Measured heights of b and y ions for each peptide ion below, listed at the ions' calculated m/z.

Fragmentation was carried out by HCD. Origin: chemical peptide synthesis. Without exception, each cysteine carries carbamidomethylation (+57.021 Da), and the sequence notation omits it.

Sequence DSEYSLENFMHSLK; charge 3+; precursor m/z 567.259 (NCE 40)
147.113 100 y1+
203.066 25 b2+
260.197 33 y2+
332.109 8 b3+
347.229 30 y3+
484.288 33 y4+
559.787 5 y9++
615.328 22 y5+
762.397 10 y6+
876.440 23 y7+
1005.482 22 y8+
1205.598 7 y10+

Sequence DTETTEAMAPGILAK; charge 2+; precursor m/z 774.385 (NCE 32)
147.113 8 y1+
217.082 16 b2+
218.150 10 y2+
331.234 21 y3+
346.124 10 b3+
447.172 8 b4+
501.340 3 y5+
598.392 100 y6+
669.429 46 y7+
748.300 6 b7+
800.470 34 y8+
871.507 41 y9+
1000.550 28 y10+
1101.597 25 y11+
1202.645 11 y12+

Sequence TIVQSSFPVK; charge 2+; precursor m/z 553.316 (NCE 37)
147.113 21 y1+
215.139 66 b2+
246.181 6 y2+
314.207 3 b3+
343.234 100 y3+
442.266 1 b4+
490.302 15 y4+
577.334 10 y5+
616.330 1 b6+
664.366 42 y6+
792.425 21 y7+
891.493 44 y8+
1004.578 1 y9+

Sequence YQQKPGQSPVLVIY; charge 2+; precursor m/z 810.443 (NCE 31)
182.081 21 y1+
292.129 100 b2+
295.165 76 y2+
420.188 43 b3+
459.227 11 b8++
507.754 30 b9++
548.283 39 b4+
557.288 81 b10++
613.830 56 b11++
645.336 4 b5+
663.364 14 b12++
702.357 4 b6+
703.439 2 y6+
790.471 1 y7+
830.416 18 b7+
917.448 30 b8+
1014.500 2 b9+
1072.604 7 y10+
1113.569 43 b10+
1200.699 4 y11+
1226.653 35 b11+
1325.721 31 b12+
1328.757 2 y12+

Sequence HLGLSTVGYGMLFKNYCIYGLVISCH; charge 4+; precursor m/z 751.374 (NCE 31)
156.077 89 y1+
251.150 35 b2+
316.107 36 y2+
403.139 85 y3+
421.256 15 b4+
516.224 100 y4+
609.336 27 b6+
615.292 65 y5+
708.404 37 b7+
728.376 34 y6+
765.425 64 b8+
785.397 73 y7+
809.924 26 b15++
887.426 21 y14++
891.456 14 b16++
928.489 25 b9+
948.461 52 y8+
971.471 48 b17++
985.510 30 b10+
1061.545 29 y9+
1116.551 31 b11+
1229.635 27 b12+
1376.668 29 y24++
1376.703 29 b13+

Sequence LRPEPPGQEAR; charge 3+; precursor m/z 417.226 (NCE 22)
175.119 7 y1+
246.156 9 y2+
248.648 6 b4++
252.132 8 y4++
270.192 7 b2+
297.174 52 b5++
329.169 22 y6++
345.700 9 b6++
374.211 9 b7++
375.199 23 y3+
377.696 50 y7++
438.240 10 b8++
496.288 100 b4+
503.257 30 y4+
560.279 96 y5+
568.794 14 y10++
593.341 26 b5+
657.331 62 y6+

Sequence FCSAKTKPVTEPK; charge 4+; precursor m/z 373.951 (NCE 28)
147.113 23 y1+
244.166 100 y2+
287.166 4 y5++
308.106 13 b2+
335.692 37 y6++
374.199 88 b10+++
395.899 8 y11+++
449.243 87 y12+++
474.256 30 y4+
514.311 6 y9++
573.324 9 y5+
593.346 11 y11++
670.377 31 y6+

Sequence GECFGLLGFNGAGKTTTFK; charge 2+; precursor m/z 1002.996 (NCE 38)
147.113 28 y1+
187.071 32 b2+
294.181 39 y2+
347.102 100 b3+
395.229 25 y3+
494.170 4 b4+
496.277 24 y4+
551.192 24 b5+
597.324 48 y5+
664.276 14 b6+
725.419 19 y6+
777.360 4 b7+
782.441 57 y7+
853.478 19 y8+
910.499 45 y9+
1024.542 44 y10+
1171.611 21 y11+
1228.632 87 y12+
1341.716 35 y13+
1511.822 13 y15+

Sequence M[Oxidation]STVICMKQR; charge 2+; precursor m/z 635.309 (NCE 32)
175.119 20 y1+
235.075 39 b2+
303.178 15 y2+
336.122 10 b3+
361.675 5 y5++
418.217 13 y6++
431.272 11 y3+
435.191 9 b4+
467.752 9 y7++
518.276 15 y8++
548.275 2 b5+
561.792 5 y9++
562.313 21 y4+
722.344 78 y5+
835.428 100 y6+
934.496 49 y7+
1035.544 36 y8+
1122.576 13 y9+

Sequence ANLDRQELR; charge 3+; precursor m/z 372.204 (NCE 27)
144.605 1 y2++
175.119 12 y1+
186.087 17 b2+
209.126 1 y3++
273.156 1 y4++
285.653 1 b5++
288.203 33 y2+
299.171 1 b3+
351.206 33 y5++
408.720 39 y6++
414.204 2 b7++
417.246 5 y3+
465.262 100 y7++
522.283 73 y8++
545.304 5 y4+
570.299 1 b5+

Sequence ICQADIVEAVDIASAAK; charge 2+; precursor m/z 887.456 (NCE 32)
147.113 7 y1+
218.150 10 y2+
274.122 78 b2+
289.187 11 y3+
376.219 36 y4+
402.181 39 b3+
447.256 42 y5+
473.218 16 b4+
560.340 34 y6+
588.245 48 b5+
675.367 40 y7+
701.329 13 b6+
774.436 27 y8+
800.397 5 b7+
845.473 45 y9+
929.440 2 b8+
974.515 77 y10+
1000.477 2 b9+
1073.584 100 y11+
1099.545 1 b10+
1186.668 32 y12+
1214.572 1 b11+
1301.695 43 y13+
1372.732 37 y14+
1500.790 18 y15+
1660.821 1 y16+

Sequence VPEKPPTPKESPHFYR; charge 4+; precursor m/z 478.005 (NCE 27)
175.119 2 y1+
197.128 6 b2+
311.658 1 y4++
326.171 2 b3+
338.182 3 y2+
360.185 3 y5++
375.213 2 b7++
387.533 13 y9+++
403.701 2 y6++
468.222 2 y7++
475.589 2 b13+++
485.251 11 y3+
485.917 32 y12+++
528.616 14 y13+++
532.270 5 y8++
571.630 10 y14+++
580.796 25 y9++
603.981 100 y15+++
622.310 4 y4+
631.320 2 y10++
644.351 1 b12++
679.846 5 y11++
719.362 9 y5+
728.373 56 y12++
749.419 1 b7+
792.420 5 y13++
806.394 3 y6+
856.941 3 y14++
935.437 3 y7+
1063.532 1 y8+
1160.585 1 y9+